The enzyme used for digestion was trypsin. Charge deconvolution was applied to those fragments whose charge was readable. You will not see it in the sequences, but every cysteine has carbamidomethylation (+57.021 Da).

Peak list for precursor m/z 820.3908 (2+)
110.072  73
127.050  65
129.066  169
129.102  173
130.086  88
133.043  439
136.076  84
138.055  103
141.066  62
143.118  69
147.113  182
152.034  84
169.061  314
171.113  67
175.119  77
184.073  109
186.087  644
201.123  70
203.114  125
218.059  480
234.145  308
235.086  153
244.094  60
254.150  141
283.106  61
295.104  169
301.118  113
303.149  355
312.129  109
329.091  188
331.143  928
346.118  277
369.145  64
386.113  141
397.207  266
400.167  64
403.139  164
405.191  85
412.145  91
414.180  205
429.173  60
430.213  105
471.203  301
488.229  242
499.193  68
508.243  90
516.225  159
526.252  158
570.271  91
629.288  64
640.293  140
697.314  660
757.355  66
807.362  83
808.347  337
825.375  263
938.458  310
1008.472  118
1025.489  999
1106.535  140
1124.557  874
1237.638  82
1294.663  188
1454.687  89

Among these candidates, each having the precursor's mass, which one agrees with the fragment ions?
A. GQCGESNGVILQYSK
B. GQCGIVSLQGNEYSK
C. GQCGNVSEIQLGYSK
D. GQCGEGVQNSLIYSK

Result: B, GQCGIVSLQGNEYSK.

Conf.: firm, 99%
What each peak is: 1025.49 is y9, 331.14 is int CGI, 1124.56 is y10, 697.31 is y6, 186.09 is b2, 218.06 is int CG, 133.04 is C(cam) immonium, 808.35 is y7-NH3, 169.06 is b2-NH3, 938.46 is y8, 234.15 is y2, 346.12 is b3, 397.21 is y3, 825.38 is y7, 488.23 is a5, 1294.66 is y12, 329.09 is b3-NH3, 147.11 is y1, 129.10 is y1-H2O, 403.14 is b4, 516.23 is b5, 526.25 is y4, 386.11 is b4-NH3, 640.29 is y5, 430.21 is int CGIV, 508.24 is y4-H2O, 1454.69 is y13, 130.09 is y1-NH3, 136.08 is Y immonium, 807.36 is y7-H2O, 1237.64 is y11, 201.12 is int SL, 143.12 is int GI-CO, 499.19 is b5-NH3, 171.11 is int GI, 429.17 is int QGNE, 244.09 is int NE